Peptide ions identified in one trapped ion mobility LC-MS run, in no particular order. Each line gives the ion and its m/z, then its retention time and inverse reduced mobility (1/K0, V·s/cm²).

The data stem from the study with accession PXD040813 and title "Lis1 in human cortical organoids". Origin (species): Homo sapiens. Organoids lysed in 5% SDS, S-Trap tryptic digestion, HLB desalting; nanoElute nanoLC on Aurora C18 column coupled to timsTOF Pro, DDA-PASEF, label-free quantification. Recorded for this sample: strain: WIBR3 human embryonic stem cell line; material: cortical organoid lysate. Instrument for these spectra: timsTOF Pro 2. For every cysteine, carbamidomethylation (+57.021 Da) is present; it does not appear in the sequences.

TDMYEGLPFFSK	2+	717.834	69.3	0.940
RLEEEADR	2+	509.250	3.9	0.817
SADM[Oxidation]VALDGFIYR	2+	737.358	59.5	0.946
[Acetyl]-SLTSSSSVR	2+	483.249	23.1	0.830
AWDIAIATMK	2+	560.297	57.4	0.869
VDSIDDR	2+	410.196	7.6	0.728
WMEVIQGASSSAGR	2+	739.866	44.7	0.953
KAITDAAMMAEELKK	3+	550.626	39.7	0.795
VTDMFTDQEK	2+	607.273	27.6	0.883
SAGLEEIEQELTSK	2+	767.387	62.4	0.980
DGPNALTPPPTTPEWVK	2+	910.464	57.3	1.062
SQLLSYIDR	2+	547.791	47.3	0.866
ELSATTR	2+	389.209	5.7	0.720
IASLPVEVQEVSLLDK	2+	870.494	71.1	1.062
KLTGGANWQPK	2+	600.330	15.4	0.912
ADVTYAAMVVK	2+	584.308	42.5	0.914
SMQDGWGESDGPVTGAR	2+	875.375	37.7	1.008
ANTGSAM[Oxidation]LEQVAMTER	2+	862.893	37.9	1.022
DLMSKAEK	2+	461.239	9.2	0.811
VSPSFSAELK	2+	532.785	35.4	0.831
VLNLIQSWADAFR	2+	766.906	90.1	0.979
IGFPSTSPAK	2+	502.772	29.4	0.787
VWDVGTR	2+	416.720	22.3	0.729
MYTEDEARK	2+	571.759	4.2	0.846
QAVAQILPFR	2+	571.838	54.9	0.844
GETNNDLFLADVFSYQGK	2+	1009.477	76.8	1.113
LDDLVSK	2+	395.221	18.8	0.750
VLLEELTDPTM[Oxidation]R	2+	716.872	55.7	0.960
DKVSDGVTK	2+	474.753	3.0	0.757
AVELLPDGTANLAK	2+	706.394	52.1	0.950
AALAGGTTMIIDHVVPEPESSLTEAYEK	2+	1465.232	69.1	1.387
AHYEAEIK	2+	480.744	8.3	0.832
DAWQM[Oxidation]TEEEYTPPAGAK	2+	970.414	45.1	1.076
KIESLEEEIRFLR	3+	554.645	61.1	0.820
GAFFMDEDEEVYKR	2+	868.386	48.3	1.056
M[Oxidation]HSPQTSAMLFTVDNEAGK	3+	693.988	44.2	0.904
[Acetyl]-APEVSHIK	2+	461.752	21.2	0.781
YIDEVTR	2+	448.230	16.3	0.761
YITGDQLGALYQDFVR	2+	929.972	78.6	1.072
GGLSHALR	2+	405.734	7.4	0.753
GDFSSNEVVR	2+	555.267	22.3	0.837
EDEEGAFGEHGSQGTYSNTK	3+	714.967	19.0	0.845
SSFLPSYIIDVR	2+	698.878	70.3	0.968
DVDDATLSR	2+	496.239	18.4	0.800
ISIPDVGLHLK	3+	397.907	56.1	0.751
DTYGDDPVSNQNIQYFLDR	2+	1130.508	67.5	1.158
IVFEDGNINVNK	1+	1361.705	44.1	1.541
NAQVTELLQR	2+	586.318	38.1	0.851
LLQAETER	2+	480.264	13.1	0.810
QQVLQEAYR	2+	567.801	22.2	0.865